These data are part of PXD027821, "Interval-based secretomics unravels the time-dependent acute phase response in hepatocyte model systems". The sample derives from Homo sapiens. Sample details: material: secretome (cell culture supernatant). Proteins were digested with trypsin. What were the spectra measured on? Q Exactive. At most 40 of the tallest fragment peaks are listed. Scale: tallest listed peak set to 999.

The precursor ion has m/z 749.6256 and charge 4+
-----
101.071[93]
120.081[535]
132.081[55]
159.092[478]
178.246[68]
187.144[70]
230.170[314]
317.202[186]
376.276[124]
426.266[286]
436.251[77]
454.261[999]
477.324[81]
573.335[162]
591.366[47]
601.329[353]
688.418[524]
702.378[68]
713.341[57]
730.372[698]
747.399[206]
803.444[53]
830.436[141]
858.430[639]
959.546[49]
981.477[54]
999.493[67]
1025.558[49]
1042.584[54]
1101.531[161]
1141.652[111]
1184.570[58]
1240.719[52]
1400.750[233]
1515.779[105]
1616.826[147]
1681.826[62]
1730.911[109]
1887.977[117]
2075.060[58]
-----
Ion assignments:
* 376.276 = y1
* 477.324 = y2
* 591.366 = y3
* 688.418 = y4
* 803.444 = y5
* 959.546 = y6
* 317.202 = b1
* 454.261 = b2
* 601.329 = b3
* 730.372 = b4
* 858.430 = b5
* 1101.531 = b7
* 1042.584 = y7-CH4SO
* 1141.652 = y8-CH4SO
* 1240.719 = y9-CH4SO
* 1400.750 = y10-CH4SO
* 1515.779 = y11-CH4SO
* 1616.826 = y12-CH4SO
* 1887.977 = y15-CH4SO
* 436.251 = b2-H2O
* 1184.570 = b8-H2O
* 426.266 = a2
* 573.335 = a3
* 702.378 = a4
* 830.436 = a5
* 101.071 = imm Q
* 120.081 = imm F
* 159.092 = imm W
* 230.170 = intact tag
Leading candidate: [TMT6plex]-SHFEQWGTLTDC[Carbamidomethyl]VVM[Oxidation]RDPNTK[TMT6plex], 0.99
Modifications: a TMT 6/10/11-plex tag on the N-terminus, carbamidomethylation on C12, oxidation on M15 and a TMT 6/10/11-plex tag on K21; Molecular formula: C124[13C]8H205N33[15N]2O40S2; Precursor mass error: -0.0 ppm; Share of listed intensity explained: 89%; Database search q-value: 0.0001